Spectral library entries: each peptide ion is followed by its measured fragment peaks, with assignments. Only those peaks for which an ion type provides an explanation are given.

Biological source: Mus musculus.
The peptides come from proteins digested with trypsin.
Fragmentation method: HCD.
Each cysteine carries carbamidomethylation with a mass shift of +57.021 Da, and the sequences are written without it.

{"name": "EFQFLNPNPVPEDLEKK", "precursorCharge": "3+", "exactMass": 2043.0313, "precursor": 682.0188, "peakList": [[147.113,15,"y1"],[249.123,21,"a2"],[259.107,16,"b2-H2O"],[275.207,7,"y2"],[326.143,8,"internal-NPN"],[342.129,9,"internal-PED"],[375.202,10,"internal-FLN"],[387.165,51,"b3-H2O"],[405.177,12,"b3"],[408.221,5,"internal-PNPV"],[429.731,10,"y7²⁺"],[534.231,15,"b4-H2O"],[552.252,8,"b4"],[633.343,19,"y11²⁺"],[647.308,5,"b5-H2O"],[665.325,11,"b5"],[690.366,11,"y12²⁺"],[712.346,10,"internal-PEDLEK"],[779.375,8,"b6"],[840.455,6,"y7-H2O"],[858.455,100,"y7"],[990.465,9,"b8"],[1054.576,46,"y9"],[1265.676,9,"y11"]]}
Posterior probability: 0.99

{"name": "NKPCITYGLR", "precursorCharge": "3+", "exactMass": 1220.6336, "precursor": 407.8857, "peakList": [[86.097,66,"L/I immonium"],[112.087,2,"R-NH3 immonium"],[133.043,3,"C(cam) immonium"],[136.076,42,"Y immonium"],[143.118,3,"internal-GL-CO"],[158.093,10,"y1-NH3"],[171.113,5,"internal-GL"],[175.119,29,"y1"],[197.128,6,"internal-IT-H2O"],[215.139,25,"internal-IT"],[221.092,3,"internal-YG"],[226.119,12,"b2-NH3"],[230.096,9,"internal-PC-CO"],[250.618,5,"b4²⁺"],[254.648,5,"y4²⁺"],[258.090,31,"internal-PC"],[271.177,4,"y2-NH3"],[288.203,6,"y2"],[305.170,2,"y5²⁺"],[322.138,4,"internal-TYG"],[323.173,3,"b3-NH3"],[328.197,9,"y3-NH3"],[345.224,70,"y3"],[357.683,4,"b6²⁺"],[371.174,13,"internal-PCI"],[375.170,2,"internal-CIT"],[472.223,8,"internal-PCIT"],[481.253,5,"y8-H2O²⁺"],[483.202,13,"b4-NH3"],[490.254,3,"y8²⁺"],[491.261,7,"y4-NH3"],[499.271,2,"internal-KPCI"],[500.228,36,"b4"],[508.288,100,"y4"],[591.323,3,"y5-H2O"],[596.281,5,"b5-NH3"],[609.335,59,"y5"],[613.315,8,"b5"],[722.419,5,"y6"],[864.440,3,"y7-H2O"],[979.503,3,"y8"]]}
Posterior probability: 0.99

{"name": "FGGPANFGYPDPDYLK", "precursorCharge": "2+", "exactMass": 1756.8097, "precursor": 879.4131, "peakList": [[129.102,22,"y1-H2O"],[130.087,10,"y1-NH3"],[136.076,33,"Y immonium"],[147.113,18,"y1"],[212.104,8,"internal-GGP"],[226.119,9,"internal-GPA"],[260.196,10,"y2"],[262.119,6,"b3"],[283.140,26,"internal-PAN"],[340.161,8,"internal-GPAN"],[376.151,15,"internal-YPD"],[402.214,10,"a5"],[423.260,18,"y3"],[425.168,10,"internal-PDPD"],[430.211,13,"b5"],[487.233,6,"internal-PANFG"],[489.235,7,"internal-PDYL"],[527.224,43,"b6-NH3"],[544.252,8,"b6"],[588.234,9,"internal-PDPDY"],[635.341,100,"y5"],[673.312,6,"b7-H2O"],[674.292,12,"b7-NH3"],[691.315,8,"b7"],[731.317,7,"b8-NH3"],[847.420,65,"y7"],[894.375,12,"b9-NH3"],[1010.491,15,"y8"],[1067.501,52,"y9"],[1214.572,22,"y10"],[1328.623,15,"y11"],[1399.665,5,"y12"]]}
Posterior probability: 0.99

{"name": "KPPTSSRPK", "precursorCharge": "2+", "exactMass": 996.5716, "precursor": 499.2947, "peakList": [[70.066,6,"P immonium"],[74.060,3,"T immonium"],[84.081,8,"K-NH3 immonium"],[112.087,1,"R-NH3 immonium"],[129.102,13,"y1-H2O"],[130.086,5,"y1-NH3"],[147.112,8,"y1"],[226.153,2,"b2"],[244.166,8,"y2"],[378.207,10,"y7-NH3²⁺"],[400.265,10,"y3"],[511.293,2,"b5"],[658.350,11,"y6-NH3"],[755.402,100,"y7-NH3"]]}
Posterior probability: 0.85

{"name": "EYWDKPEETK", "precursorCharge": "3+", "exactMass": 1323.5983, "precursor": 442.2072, "peakList": [[102.055,17,"a1"],[116.071,5,"y2-NH3²⁺"],[129.102,100,"y1-H2O"],[130.086,41,"y1-NH3"],[136.076,70,"Y immonium"],[147.113,66,"y1"],[159.091,61,"W immonium"],[248.160,16,"y2"],[265.117,17,"a2"],[302.153,6,"y5²⁺"],[366.201,8,"y6²⁺"],[377.199,5,"y3"],[423.714,14,"y7²⁺"],[457.191,5,"internal-PEET"],[508.237,12,"y8-NH3²⁺"],[603.299,40,"y5"],[846.419,7,"y7"]]}
Posterior probability: 0.99